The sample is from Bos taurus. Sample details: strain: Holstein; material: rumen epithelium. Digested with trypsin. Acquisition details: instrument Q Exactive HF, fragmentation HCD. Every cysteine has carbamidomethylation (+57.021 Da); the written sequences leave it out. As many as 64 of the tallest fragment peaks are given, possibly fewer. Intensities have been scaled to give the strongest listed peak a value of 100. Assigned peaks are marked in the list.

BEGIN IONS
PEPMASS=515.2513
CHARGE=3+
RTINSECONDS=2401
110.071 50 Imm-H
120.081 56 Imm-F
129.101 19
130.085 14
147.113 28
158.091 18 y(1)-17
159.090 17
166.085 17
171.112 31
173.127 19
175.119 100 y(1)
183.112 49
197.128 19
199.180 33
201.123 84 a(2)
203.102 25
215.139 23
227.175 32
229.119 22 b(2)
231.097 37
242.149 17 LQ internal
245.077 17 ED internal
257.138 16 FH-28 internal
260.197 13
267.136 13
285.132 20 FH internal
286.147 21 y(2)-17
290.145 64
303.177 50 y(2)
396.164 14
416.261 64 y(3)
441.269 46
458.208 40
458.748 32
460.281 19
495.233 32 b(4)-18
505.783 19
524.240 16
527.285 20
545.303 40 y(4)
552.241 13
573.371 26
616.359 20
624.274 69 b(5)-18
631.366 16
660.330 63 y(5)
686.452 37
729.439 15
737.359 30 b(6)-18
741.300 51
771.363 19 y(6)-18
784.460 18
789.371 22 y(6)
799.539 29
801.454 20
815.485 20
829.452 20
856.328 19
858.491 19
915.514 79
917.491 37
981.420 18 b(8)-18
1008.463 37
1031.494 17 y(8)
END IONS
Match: EVFHELEDELQR (prob. 0.99)
Mods: none
Chemical formula: C67H102N18O24
Monoisotopic mass: 1542.7314 Da
Share of listed intensity explained: 43%
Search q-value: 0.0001
Protein match: Dystonin (DST, A0AAA9SCC2)
Residues: 1323-1334
Species: Bos taurus
Stretches of unproven order: E1-V2, F3-H4, E5-L6